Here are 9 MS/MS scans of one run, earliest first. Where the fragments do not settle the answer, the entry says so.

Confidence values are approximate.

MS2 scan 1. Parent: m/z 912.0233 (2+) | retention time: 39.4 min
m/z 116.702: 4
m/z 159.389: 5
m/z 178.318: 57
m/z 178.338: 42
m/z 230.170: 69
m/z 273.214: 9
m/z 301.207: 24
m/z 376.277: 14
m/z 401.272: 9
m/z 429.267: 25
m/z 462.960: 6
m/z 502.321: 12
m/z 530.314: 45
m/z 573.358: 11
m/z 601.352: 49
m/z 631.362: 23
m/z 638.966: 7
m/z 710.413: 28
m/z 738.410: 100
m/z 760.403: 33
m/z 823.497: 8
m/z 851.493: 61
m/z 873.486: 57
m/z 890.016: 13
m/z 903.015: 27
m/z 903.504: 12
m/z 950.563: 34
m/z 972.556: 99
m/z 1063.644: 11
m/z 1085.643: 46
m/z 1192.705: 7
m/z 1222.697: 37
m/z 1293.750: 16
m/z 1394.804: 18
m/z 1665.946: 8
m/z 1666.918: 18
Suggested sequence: (+229.16)-AQTAHIVLED(-18.01)GTK(+229.16) (confidence 60%); or (+229.16)-AQTAHIVLEDGT(-18.01)K(+229.16) (confidence 25%)
The fragments leave the site open.
Organism: Homo sapiens
Peak assignments, assuming the first:
m/z 230.170: whole tag
m/z 273.214: a1
m/z 301.207: b1
m/z 376.277: y1
m/z 401.272: a2
m/z 429.267: b2
m/z 502.321: a3
m/z 530.314: b3
m/z 573.358: a4
m/z 601.352: b4
m/z 631.362: y4
m/z 710.413: a5
m/z 738.410: b5
m/z 760.403: y5
m/z 823.497: a6
m/z 851.493: b6
m/z 873.486: y6
m/z 903.015: p-H2O++
m/z 903.504: p-NH3++
m/z 950.563: b7
m/z 972.556: y7
m/z 1063.644: b8
m/z 1085.643: y8
m/z 1192.705: b9
m/z 1222.697: y9
m/z 1293.750: y10

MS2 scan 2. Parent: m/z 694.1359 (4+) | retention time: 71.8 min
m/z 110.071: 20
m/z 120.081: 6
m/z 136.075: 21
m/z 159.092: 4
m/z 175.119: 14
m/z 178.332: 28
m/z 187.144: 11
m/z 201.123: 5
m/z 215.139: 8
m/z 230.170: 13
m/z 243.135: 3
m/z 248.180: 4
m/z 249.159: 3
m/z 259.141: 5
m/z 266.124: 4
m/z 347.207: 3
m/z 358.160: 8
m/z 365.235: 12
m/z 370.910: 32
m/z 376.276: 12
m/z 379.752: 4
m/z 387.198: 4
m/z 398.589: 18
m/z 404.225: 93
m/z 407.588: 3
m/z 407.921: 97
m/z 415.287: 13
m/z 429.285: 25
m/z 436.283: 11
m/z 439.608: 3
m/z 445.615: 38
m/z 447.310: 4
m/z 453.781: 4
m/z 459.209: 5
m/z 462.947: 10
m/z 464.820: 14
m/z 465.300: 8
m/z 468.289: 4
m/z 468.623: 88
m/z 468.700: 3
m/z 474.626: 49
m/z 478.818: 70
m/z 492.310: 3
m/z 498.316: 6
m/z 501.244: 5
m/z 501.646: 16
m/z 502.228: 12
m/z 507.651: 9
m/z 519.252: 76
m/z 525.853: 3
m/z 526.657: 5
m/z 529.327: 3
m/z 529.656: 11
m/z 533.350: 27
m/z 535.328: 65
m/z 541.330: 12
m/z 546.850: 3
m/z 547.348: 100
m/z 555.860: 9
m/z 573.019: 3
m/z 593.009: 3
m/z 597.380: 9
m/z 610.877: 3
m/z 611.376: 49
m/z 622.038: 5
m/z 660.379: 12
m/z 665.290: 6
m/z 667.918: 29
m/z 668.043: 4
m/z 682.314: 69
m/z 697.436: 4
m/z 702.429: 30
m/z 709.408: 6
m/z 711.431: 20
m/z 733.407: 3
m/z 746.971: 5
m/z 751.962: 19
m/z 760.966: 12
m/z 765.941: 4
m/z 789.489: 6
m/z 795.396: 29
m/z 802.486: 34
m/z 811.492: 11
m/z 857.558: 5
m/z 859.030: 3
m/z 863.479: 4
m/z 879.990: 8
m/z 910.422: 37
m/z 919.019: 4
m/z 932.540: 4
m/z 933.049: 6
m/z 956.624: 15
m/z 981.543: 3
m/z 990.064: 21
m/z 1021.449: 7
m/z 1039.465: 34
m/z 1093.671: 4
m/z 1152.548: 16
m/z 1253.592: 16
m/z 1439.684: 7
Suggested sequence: (+229.16)-GK(+229.16)NVVHQLSVTLEDLYN(+0.98)GATR (confidence 99%)
Organism: Homo sapiens
Peak assignments:
m/z 110.071: H immonium
m/z 136.075: Y immonium
m/z 175.119: y1
m/z 187.144: int. TL-CO
m/z 201.123: int. LS
m/z 215.139: int. TL
m/z 230.170: whole tag
m/z 243.135: int. LE
m/z 259.141: y2-NH3
m/z 266.124: int. HQ
m/z 347.207: y3
m/z 358.160: int. LED
m/z 365.235: b6+++
m/z 379.752: b3++
m/z 387.198: y4-NH3
m/z 404.225: y4
m/z 407.921: b7+++
m/z 429.285: b4++
m/z 445.615: b8+++
m/z 459.209: int. TLED
m/z 474.626: b9+++
m/z 478.818: b5++
m/z 501.244: y5-H2O
m/z 502.228: y5-NH3
m/z 507.651: b10+++
m/z 519.252: y5
m/z 541.330: b11+++
m/z 547.348: b6++
m/z 611.376: b7++
m/z 622.038: b13+++
m/z 660.379: b14+++
m/z 665.290: y6-NH3
m/z 667.918: b8++
m/z 682.314: y6
m/z 702.429: b9-H2O++
m/z 711.431: b9++
m/z 751.962: b10-H2O++
m/z 760.966: b10++
m/z 795.396: y7
m/z 802.486: b11-H2O++
m/z 811.492: b11++
m/z 857.558: b4
m/z 859.030: b12-H2O++
m/z 910.422: y8
m/z 932.540: b13++
m/z 933.049: b13++ 13C
m/z 956.624: b5
m/z 981.543: b14-NH3++
m/z 990.064: b14++
m/z 1021.449: y9-H2O
m/z 1039.465: y9
m/z 1093.671: b6
m/z 1152.548: y10
m/z 1253.592: y11
m/z 1439.684: y13

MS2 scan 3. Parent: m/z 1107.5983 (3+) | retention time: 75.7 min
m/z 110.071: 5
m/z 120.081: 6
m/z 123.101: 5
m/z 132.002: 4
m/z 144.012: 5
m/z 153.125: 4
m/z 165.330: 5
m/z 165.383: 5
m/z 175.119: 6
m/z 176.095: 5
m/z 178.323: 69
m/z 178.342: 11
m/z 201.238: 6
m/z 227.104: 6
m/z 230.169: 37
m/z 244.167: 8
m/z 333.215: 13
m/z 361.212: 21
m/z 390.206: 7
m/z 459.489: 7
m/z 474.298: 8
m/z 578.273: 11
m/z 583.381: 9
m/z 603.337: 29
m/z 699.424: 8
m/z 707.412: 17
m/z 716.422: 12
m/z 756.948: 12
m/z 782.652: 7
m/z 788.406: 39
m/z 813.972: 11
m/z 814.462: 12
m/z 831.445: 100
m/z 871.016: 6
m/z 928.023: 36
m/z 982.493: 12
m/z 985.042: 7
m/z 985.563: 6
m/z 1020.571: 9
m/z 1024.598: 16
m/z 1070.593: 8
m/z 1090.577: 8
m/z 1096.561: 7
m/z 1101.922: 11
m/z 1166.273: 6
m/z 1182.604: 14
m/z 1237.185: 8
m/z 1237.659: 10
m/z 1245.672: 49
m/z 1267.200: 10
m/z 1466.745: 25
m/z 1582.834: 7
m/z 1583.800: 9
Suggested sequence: (+229.16)-MLEIDPQK(+229.16)VNIN(+0.98)GGAVSLGHPIGMSGAR (confidence 85%); or (+229.16)-MLEIDPQK(+229.16)VN(+0.98)INGGAVSLGHPIGMSGAR (confidence 10%)
The fragments leave the site open.
Organism: Homo sapiens
Peak assignments, assuming the first:
m/z 110.071: H immonium
m/z 175.119: y1
m/z 230.169: whole tag
m/z 333.215: a1
m/z 361.212: b1
m/z 390.206: y4
m/z 474.298: b2
m/z 578.273: y6
m/z 603.337: b3
m/z 707.412: b8++
m/z 716.422: b4
m/z 756.948: b9++
m/z 788.406: y8
m/z 813.972: b10++
m/z 831.445: b5
m/z 928.023: b12++
m/z 982.493: y10
m/z 985.042: b14++
m/z 1020.571: b15++
m/z 1101.922: p-NH3+++
m/z 1182.604: y12
m/z 1245.672: y23++
m/z 1267.200: b20++
m/z 1466.745: y16

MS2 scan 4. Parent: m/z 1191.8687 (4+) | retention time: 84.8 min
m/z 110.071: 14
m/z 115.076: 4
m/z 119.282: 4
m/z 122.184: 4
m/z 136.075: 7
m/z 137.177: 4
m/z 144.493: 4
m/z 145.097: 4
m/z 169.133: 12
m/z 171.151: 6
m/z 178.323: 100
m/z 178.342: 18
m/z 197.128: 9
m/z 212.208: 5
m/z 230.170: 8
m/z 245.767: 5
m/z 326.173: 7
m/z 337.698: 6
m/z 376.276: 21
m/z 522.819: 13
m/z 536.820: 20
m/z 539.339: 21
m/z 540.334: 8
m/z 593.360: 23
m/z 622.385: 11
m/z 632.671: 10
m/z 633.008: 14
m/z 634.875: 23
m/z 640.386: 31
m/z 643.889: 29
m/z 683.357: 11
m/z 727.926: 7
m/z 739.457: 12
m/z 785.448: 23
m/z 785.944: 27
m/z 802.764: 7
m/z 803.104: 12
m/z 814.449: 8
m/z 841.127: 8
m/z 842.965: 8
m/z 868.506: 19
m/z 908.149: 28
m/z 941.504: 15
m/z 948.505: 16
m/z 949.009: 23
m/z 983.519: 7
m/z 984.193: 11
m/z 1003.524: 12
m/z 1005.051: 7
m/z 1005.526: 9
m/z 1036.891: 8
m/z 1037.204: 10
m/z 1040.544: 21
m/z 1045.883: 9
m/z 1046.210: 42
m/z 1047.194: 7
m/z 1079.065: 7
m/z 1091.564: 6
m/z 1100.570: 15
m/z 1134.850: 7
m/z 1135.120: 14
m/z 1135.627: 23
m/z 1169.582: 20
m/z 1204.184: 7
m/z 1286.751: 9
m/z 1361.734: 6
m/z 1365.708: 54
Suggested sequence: (+229.16)-SK(+229.16)GHGFITPADGGPDIFLHISDVEGEYVPVEGDEVTYK(+229.16) with an M+2 precursor (confidence 99%)
Organism: Homo sapiens
Peak assignments:
m/z 110.071: H immonium
m/z 136.075: Y immonium
m/z 169.133: int. VP-CO
m/z 197.128: int. VP
m/z 230.170: whole tag
m/z 326.173: int. PDI
m/z 376.276: y1
m/z 536.820: b6++
m/z 539.339: y2
m/z 593.360: b7++
m/z 622.385: y3-H2O
m/z 632.671: b15+++
m/z 633.008: b15+++ 13C
m/z 634.875: b8-H2O++
m/z 640.386: y3
m/z 643.889: b8++
m/z 683.357: y10++
m/z 727.926: b10++
m/z 739.457: y4
m/z 785.448: b11++
m/z 785.944: b11++ 13C
m/z 802.764: b19+++
m/z 803.104: b19+++ 13C
m/z 868.506: y5
m/z 948.505: b15++
m/z 949.009: b15++ 13C
m/z 983.519: y6
m/z 1005.051: b16++
m/z 1040.544: y7
m/z 1045.883: b26+++
m/z 1046.210: y26+++
m/z 1135.120: b18++
m/z 1135.627: b18++ 13C
m/z 1169.582: y8
m/z 1286.751: b8
m/z 1365.708: y10

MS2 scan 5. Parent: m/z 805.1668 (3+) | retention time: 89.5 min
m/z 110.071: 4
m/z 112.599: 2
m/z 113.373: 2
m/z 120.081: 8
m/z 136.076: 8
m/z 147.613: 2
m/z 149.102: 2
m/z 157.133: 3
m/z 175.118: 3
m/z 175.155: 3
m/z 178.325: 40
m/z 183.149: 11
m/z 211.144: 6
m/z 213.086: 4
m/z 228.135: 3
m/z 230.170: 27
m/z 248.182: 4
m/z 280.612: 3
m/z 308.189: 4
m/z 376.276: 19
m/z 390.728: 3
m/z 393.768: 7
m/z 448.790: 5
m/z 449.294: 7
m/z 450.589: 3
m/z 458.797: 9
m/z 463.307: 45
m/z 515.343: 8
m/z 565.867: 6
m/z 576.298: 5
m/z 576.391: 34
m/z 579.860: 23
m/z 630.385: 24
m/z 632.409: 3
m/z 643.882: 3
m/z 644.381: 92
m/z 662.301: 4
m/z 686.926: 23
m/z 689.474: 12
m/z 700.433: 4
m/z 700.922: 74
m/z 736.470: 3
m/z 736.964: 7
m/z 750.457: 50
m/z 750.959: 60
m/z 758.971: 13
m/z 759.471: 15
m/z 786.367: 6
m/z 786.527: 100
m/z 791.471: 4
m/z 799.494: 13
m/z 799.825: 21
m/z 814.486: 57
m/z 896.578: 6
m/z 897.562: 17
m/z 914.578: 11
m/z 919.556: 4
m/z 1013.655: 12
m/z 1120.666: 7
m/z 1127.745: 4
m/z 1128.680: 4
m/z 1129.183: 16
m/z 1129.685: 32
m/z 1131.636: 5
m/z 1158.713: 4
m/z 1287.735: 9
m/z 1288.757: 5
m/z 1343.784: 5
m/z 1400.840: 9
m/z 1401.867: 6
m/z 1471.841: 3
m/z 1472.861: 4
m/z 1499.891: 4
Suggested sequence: (+229.16)-K(+72.02)K(+229.16)ELEEIVQPIISK(+229.16) (confidence 75%)
Peak assignments:
m/z 183.149: int. PI-CO
m/z 211.144: int. PI
m/z 228.135: int. VQ
m/z 230.170: whole tag
m/z 376.276: y1
m/z 393.768: y5++
m/z 448.790: y6-H2O++
m/z 458.797: b3++
m/z 463.307: y2
m/z 515.343: b4++
m/z 576.391: y3
m/z 579.860: b5++
m/z 644.381: b6++
m/z 689.474: y4
m/z 700.922: b7++
m/z 750.457: b8++
m/z 750.959: b8++ 13C
m/z 786.527: y5
m/z 799.494: p-NH3+++
m/z 799.825: p-NH3+++ 13C
m/z 814.486: b9++
m/z 896.578: y6-H2O
m/z 897.562: y6-NH3
m/z 914.578: y6
m/z 919.556: b11++
m/z 1013.655: y7
m/z 1158.713: b5
m/z 1400.840: b7

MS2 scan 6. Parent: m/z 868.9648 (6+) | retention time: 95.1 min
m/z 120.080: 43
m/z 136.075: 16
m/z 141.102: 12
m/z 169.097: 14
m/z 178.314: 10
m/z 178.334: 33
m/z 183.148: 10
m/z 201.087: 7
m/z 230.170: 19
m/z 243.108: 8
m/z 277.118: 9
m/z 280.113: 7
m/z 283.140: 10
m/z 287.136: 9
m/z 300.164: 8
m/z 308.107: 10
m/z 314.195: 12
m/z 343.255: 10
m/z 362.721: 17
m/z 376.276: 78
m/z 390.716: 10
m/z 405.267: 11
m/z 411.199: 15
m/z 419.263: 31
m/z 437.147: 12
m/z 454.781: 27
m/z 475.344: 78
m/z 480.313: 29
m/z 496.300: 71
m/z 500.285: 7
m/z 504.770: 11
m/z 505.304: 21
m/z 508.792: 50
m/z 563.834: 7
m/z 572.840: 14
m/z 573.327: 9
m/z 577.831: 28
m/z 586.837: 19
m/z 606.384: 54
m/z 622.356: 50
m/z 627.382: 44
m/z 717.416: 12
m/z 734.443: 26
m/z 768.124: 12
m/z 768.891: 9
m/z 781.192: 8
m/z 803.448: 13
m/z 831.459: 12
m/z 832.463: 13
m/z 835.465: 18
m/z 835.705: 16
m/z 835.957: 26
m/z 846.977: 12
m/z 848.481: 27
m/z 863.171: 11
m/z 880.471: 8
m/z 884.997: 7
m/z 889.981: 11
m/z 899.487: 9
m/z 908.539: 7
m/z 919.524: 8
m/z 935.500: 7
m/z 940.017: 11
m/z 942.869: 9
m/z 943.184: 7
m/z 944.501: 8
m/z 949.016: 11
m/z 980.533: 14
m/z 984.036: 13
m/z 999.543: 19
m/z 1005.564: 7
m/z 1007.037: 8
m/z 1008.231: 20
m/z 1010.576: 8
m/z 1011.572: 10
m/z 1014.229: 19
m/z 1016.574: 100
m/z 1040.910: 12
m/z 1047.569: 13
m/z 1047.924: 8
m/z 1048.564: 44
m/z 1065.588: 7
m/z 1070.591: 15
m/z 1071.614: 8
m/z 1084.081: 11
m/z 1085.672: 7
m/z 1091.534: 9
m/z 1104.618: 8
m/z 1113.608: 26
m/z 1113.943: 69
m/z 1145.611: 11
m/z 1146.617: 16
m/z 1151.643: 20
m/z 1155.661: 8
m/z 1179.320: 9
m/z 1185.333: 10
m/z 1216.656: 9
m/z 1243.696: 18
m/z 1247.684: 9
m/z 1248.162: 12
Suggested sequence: (+229.16)-IHFPLATYAP(+15.99)VISAEK(+229.16)AYHEQLTVAEITNAC(+57.02)FEPANQMVK(+229.16) with an M+3 precursor (confidence 80%); or (+229.16)-IHFPLATYAPVISAEK(+229.16)AYH(+15.99)EQLTVAEITNAC(+57.02)FEPANQMVK(+229.16) with an M+3 precursor (confidence 10%)
The fragments leave the site open.
Organism: Homo sapiens
Peak assignments, assuming the first:
m/z 120.080: F immonium
m/z 136.075: Y immonium
m/z 141.102: int. PA-CO
m/z 169.097: int. PA
m/z 201.087: int. AE
m/z 230.170: whole tag
m/z 243.108: int. NQ
m/z 277.118: int. FE
m/z 280.113: int. C(+57.02)F-CO
m/z 283.140: int. PAN
m/z 287.136: int. TNA
m/z 308.107: int. C(+57.02)F
m/z 314.195: b3++
m/z 343.255: b1
m/z 362.721: b4++
m/z 376.276: y1
m/z 411.199: int. PANQ
m/z 419.263: b5++
m/z 437.147: int. C(+57.02)FE
m/z 454.781: b6++
m/z 475.344: y2
m/z 480.313: b2
m/z 496.300: b7-H2O++
m/z 505.304: b7++
m/z 508.792: y7++
m/z 577.831: b8-H2O++
m/z 586.837: b8++
m/z 606.384: y3
m/z 622.356: b9++
m/z 627.382: b3
m/z 717.416: y4-NH3
m/z 734.443: y4
m/z 831.459: y5-NH3
m/z 832.463: y5-NH3 13C
m/z 848.481: y5
m/z 919.524: y6
m/z 999.543: y7-NH3
m/z 1016.574: y7
m/z 1145.611: y8
m/z 1146.617: y8 13C
m/z 1243.696: b9

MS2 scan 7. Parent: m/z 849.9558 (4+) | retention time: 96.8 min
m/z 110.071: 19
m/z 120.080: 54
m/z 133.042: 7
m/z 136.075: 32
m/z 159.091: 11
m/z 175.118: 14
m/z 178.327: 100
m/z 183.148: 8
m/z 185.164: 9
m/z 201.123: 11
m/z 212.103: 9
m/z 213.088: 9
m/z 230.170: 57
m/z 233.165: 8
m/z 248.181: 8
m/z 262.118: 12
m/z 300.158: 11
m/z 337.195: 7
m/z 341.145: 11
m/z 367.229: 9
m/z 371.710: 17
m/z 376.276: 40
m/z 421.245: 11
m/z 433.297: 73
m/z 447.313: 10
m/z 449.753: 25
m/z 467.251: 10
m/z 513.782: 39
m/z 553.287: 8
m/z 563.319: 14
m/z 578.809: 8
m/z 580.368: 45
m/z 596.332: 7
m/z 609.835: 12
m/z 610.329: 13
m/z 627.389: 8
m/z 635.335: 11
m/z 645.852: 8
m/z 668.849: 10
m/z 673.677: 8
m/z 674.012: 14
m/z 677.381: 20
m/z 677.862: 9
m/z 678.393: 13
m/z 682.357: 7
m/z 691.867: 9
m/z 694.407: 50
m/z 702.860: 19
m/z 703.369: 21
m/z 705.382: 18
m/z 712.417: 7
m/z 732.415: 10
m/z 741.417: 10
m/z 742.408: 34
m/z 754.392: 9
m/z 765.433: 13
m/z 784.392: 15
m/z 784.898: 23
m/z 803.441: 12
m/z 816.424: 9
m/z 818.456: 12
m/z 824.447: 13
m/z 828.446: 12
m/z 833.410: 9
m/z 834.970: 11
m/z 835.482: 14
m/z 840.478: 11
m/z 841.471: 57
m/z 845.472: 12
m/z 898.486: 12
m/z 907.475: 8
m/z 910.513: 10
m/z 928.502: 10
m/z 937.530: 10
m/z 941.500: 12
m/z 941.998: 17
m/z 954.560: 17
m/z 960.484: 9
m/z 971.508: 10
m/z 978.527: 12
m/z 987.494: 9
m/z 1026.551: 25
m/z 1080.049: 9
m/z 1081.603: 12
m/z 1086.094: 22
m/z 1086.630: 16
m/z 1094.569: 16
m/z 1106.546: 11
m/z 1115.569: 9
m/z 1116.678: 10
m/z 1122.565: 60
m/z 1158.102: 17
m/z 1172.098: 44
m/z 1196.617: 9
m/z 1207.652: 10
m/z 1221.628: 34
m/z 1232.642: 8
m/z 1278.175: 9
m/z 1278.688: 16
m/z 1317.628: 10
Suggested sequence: (+229.16)-HFIDVGAGVIDEDYRGNVGVVLFNFGK(+229.16) with an M+1 precursor (confidence 85%)
Organism: Homo sapiens
Peak assignments:
m/z 110.071: H immonium
m/z 120.080: F immonium
m/z 136.075: Y immonium
m/z 230.170: whole tag
m/z 262.118: int. FN
m/z 367.229: b1
m/z 371.710: b4++
m/z 376.276: y1
m/z 421.245: b5++
m/z 433.297: y2
m/z 449.753: b6++
m/z 513.782: b8++
m/z 563.319: b9++
m/z 580.368: y3
m/z 627.389: b3
m/z 677.381: b11++
m/z 694.407: y4
m/z 742.408: b4
m/z 824.447: y5-NH3
m/z 841.471: b5
m/z 898.486: b6
m/z 937.530: y6-NH3
m/z 954.560: y6
m/z 987.494: b16++
m/z 1026.551: b8
m/z 1122.565: b19++
m/z 1172.098: b20++
m/z 1221.628: b21++
m/z 1278.175: b22++
m/z 1278.688: b22++ 13C

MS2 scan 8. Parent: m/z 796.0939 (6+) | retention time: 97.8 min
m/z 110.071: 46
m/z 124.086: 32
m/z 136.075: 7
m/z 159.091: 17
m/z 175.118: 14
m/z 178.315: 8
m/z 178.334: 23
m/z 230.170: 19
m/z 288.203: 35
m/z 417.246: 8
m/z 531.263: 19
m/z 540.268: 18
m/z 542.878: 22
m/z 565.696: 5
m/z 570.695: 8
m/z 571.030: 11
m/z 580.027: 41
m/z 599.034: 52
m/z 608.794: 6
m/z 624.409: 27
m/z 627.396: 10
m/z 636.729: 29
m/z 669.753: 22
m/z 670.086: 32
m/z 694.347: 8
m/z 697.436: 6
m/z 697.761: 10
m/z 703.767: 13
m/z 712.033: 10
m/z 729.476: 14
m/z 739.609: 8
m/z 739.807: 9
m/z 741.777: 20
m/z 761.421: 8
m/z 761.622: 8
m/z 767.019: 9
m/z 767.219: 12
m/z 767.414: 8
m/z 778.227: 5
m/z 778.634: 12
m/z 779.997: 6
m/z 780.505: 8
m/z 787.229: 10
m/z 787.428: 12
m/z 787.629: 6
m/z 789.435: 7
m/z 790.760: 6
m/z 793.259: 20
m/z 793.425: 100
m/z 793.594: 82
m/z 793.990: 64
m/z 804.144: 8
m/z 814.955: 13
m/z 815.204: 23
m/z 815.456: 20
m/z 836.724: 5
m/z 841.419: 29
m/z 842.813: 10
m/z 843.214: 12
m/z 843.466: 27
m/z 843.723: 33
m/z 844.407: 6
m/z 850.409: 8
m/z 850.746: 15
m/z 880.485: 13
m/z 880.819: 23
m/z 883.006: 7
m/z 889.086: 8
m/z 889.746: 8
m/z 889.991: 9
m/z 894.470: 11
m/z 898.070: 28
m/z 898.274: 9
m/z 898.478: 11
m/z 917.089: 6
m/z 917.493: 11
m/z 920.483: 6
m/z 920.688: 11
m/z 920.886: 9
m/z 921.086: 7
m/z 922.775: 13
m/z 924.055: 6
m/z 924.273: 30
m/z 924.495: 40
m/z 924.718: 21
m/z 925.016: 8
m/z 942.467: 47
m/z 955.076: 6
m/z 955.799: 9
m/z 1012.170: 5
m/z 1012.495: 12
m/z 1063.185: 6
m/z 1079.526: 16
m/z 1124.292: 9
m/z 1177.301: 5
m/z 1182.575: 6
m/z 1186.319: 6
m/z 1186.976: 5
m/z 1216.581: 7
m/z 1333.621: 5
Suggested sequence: (+229.16)-GILTLK(+229.16)YPIEHGIITN(+0.98)WDDMEK(+229.16)IWHHTFYNELR (confidence 55%); or (+229.16)-GILTLK(+229.16)YPIEHGIITNWDDMEK(+229.16)IWHHTFYNELR with an M+1 precursor (confidence 5%)
Either deamidation, or the instrument picked a heavier isotope.
Peak assignments, assuming the first:
m/z 110.071: H immonium
m/z 136.075: Y immonium
m/z 159.091: W immonium
m/z 175.118: y1
m/z 230.170: whole tag
m/z 288.203: y2
m/z 417.246: y3
m/z 531.263: y8-H2O++
m/z 540.268: y8++
m/z 542.878: b6++
m/z 608.794: y9++
m/z 624.409: b7++
m/z 669.753: b14+++
m/z 670.086: b14+++ 13C
m/z 694.347: y5
m/z 729.476: b9++
m/z 741.777: b16+++
m/z 793.259: p-NH3^6
m/z 793.425: p-NH3^6 13C
m/z 793.594: p-NH3^6 13C2
m/z 793.990: b10++
m/z 841.419: y6
m/z 850.409: y17+++
m/z 850.746: y17+++ 13C
m/z 880.485: b19+++
m/z 880.819: b19+++ 13C
m/z 942.467: y7
m/z 1079.526: y8
m/z 1216.581: y9

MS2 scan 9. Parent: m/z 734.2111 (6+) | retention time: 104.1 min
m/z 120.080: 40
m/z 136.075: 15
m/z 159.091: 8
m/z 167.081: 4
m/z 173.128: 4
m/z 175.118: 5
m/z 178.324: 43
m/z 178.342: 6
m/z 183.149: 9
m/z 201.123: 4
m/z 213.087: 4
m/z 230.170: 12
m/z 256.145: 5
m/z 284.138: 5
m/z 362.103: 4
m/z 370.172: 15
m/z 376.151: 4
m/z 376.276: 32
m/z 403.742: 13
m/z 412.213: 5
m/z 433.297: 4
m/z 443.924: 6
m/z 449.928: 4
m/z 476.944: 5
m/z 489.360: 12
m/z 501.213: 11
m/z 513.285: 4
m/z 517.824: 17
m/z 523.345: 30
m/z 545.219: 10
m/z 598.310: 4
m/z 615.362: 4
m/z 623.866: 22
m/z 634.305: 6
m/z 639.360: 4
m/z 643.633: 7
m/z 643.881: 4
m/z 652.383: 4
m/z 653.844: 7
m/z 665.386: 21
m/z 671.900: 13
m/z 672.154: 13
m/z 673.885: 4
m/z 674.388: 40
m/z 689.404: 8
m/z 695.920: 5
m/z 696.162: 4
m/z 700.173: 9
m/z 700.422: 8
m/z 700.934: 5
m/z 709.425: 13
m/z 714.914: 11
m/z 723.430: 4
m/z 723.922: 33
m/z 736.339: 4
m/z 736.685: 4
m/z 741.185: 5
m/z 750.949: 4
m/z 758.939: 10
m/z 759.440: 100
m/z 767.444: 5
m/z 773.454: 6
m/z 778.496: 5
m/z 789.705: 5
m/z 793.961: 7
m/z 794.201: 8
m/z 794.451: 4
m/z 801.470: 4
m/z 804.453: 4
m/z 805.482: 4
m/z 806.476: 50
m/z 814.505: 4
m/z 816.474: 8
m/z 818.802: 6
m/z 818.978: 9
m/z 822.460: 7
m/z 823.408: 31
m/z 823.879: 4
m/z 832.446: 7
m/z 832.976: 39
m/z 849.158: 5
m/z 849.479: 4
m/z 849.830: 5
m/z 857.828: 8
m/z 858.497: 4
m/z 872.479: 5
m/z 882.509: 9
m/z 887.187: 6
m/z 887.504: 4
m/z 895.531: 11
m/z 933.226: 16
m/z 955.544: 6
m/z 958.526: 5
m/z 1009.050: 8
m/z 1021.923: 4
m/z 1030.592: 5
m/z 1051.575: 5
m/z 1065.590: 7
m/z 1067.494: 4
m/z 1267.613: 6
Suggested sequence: (+229.16)-K(+229.16)IGYNPDTVAFVPISGWN(+0.98)GDNM(+15.99)LEPSANMPWFK(+229.16) (confidence 75%); or (+229.16)-K(+229.16)IGYNPDTVAFVPISGWNGDN(+0.98)M(+15.99)LEPSANMPWFK(+229.16) (confidence 15%)
Peak assignments, assuming the first:
m/z 120.080: F immonium
m/z 136.075: Y immonium
m/z 159.091: W immonium
m/z 173.128: int. TV-CO
m/z 201.123: int. TV
m/z 213.087: int. PD
m/z 230.170: whole tag
m/z 256.145: int. PW-CO
m/z 284.138: int. PW
m/z 370.172: int. PSAN
m/z 376.276: y1
m/z 403.742: y4++
m/z 501.213: int. PSANM
m/z 517.824: b5++
m/z 523.345: y2
m/z 623.866: b7++
m/z 653.844: y9++
m/z 665.386: b8-H2O++
m/z 674.388: b8++
m/z 709.425: y3
m/z 714.914: b9-H2O++
m/z 723.922: b9++
m/z 759.440: b10++
m/z 806.476: y4
m/z 832.976: b11++
m/z 882.509: b12++

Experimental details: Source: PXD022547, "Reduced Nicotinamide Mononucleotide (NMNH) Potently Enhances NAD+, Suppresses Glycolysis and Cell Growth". The sample was prepared from Homo sapiens. Experimental condition: material: cultured cells. Digestion was done with trypsin. Instrument: Orbitrap Fusion Lumos; fragmentation: HCD.